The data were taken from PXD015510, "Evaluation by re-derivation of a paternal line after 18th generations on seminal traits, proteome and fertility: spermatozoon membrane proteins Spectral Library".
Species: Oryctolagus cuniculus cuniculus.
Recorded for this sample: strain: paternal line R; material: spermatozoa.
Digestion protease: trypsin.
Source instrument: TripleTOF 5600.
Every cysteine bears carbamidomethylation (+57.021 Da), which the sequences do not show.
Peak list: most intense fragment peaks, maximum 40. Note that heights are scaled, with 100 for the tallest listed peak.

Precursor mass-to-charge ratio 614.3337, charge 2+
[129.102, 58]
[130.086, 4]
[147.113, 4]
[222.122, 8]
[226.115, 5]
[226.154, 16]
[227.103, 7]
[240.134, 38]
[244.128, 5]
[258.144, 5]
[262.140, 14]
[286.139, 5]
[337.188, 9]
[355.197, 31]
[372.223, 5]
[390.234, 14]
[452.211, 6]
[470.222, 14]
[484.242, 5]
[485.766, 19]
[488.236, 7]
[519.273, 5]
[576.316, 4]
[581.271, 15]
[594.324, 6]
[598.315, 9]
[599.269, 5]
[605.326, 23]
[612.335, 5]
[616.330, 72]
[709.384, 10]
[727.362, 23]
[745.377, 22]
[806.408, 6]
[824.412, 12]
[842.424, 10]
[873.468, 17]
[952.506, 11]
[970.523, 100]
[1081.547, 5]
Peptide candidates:
- EKPKEPEKDK (confidence 0.99)
Modified residues: none
Molecular formula: C53H90N14O19
Precursor error: +1.8 ppm
Intensity explained: 87%
Bonds covered: 8 of 9
Source protein: MARVEL domain-containing protein (G1TGT3)
Position in protein: 333-342
Species: Oryctolagus cuniculus
Order not shown by the fragments: E1-K2
Matched peaks: 129.102 [y(1)-18]; 130.086 [y(1)-17]; 147.113 [y(1)]; 226.154 [internal-KP]; 227.103 [internal-EP]; 240.134 [b(2)-18]; 244.128 [y(2)-18]; 258.144 [b(2)]; 262.140 [y(2)]; 337.188 [b(3)-18]; 355.197 [b(3)]; 372.223 [y(3)-18]; 390.234 [y(3)]; 470.222 [internal-PEKD]; 484.242 [internal-KEPE]; 485.766 [y(8)(2+)]; 519.273 [y(4)]; 594.324 [b(5)-18]; 598.315 [y(5)-18]; 605.326 [precursor-18(2+)]; 612.335 [b(5)]; 616.330 [y(5)]; 709.384 [b(6)]; 727.362 [y(6)-18]; 745.377 [y(6)]; 873.468 [y(7)]; 952.506 [y(8)-18]; 970.523 [y(8)]; 1081.547 [b(9)]